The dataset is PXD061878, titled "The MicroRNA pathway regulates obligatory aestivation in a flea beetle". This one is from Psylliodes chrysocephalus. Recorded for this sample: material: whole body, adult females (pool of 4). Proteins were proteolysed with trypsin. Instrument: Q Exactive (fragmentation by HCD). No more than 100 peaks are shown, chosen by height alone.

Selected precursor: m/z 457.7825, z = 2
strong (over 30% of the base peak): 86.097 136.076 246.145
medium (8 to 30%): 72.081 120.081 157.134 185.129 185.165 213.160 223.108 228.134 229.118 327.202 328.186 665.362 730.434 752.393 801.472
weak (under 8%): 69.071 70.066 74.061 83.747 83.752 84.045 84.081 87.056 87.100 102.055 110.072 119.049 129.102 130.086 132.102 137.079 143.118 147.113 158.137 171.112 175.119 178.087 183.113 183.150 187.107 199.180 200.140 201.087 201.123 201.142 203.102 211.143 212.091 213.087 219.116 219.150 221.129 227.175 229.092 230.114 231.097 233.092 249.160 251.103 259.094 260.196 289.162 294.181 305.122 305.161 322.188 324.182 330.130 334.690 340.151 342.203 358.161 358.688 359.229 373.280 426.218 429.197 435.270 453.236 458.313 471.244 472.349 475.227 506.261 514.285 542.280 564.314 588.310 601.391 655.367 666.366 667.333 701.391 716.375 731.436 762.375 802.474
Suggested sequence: IAEEVLLK (confidence 0.80); else LAELDLLK (confidence 0.15)
The evidence is split between these peptides.
Observed mass: 913.550 Da
Assigned peaks (first sequence): 72.081 imm(V), 84.045 imm(E-H2O), 84.081 imm(K-NH3), 86.097 imm(L/I), 87.100 imm(L/I) 13C, 102.055 imm(E), 129.102 y1-H2O+, 130.086 y1-NH3+, 147.113 y1+, 157.134 a2+, 158.137 a2+ 13C, 185.129 b2+, 260.196 y2+, 330.130 internal AEE, 340.151 internal EEV-H2O, 342.203 internal EVL, 358.161 internal EEV, 373.280 y3+, 429.197 internal AEEV, 471.244 internal EEVL, 472.349 y4+, 514.285 a5+, 542.280 b5+, 601.391 y5+, 655.367 b6+, 730.434 y6+, 731.436 y6+ 13C, 801.472 y7+, 802.474 y7+ 13C